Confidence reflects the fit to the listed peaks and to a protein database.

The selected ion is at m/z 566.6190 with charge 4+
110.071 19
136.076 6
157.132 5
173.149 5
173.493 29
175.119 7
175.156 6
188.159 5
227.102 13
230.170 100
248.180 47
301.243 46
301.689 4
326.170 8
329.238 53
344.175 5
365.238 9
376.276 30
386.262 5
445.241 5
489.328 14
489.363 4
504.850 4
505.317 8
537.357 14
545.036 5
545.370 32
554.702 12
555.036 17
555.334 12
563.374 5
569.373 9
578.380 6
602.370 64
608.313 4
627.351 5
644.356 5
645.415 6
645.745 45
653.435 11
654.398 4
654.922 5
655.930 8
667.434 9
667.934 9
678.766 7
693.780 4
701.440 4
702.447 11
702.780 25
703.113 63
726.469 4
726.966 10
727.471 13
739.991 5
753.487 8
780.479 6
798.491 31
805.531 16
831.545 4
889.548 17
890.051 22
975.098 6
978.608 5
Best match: (+229.16)-VPEVPK(+229.16)K(+229.16)PVPEK(+229.16)
Chance of being right: 99%
Other contenders: none
Formula: C95[13C]16H187N19[15N]4O25; Theoretical neutral mass: 2262.4487 Da; Precursor error: -0.8 ppm; Bonds covered: 9 of 11; Protein match: Titin (A0A480SN35); Position in protein: 5207-5218; Species: Sus scrofa; Neutral mass: 2262.447 Da
Fragment ions: y1 +K(+229.16) = 376.276 | y2 +E = 505.317 | y3 +P = 602.370 | y3(2+) = 301.689 | y4 +V = 701.440 | y5 +P = 798.491 | y6(2+) +K(+229.16) = 578.380 | y8(2+) +PK(+229.16) = 805.531 | y8(3+) = 537.357 | y11(3+) +PEV = 645.745 | b1 +(+229.16)-V = 329.238 | b3 +PE = 555.334 | b4 +V = 654.398 | b7(3+) +PK(+229.16)K(+229.16) = 489.328 | b9(2+) +PV = 831.545 | b9(3+) = 554.702 | y5-H2O = 780.479 | y6-H2O(2+) = 569.373 | a1 = 301.243 | internal PEV = 326.170 | tag ion = 230.170 | b9(3+) M+1 = 555.036

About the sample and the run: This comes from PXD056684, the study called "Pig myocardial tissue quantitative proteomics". Organism: Sus scrofa domesticus. The sample: strain: Large White; material: myocardial tissue. Enzymatic digestion was performed using trypsin. Spectra from Orbitrap Fusion, fragmentation method HCD.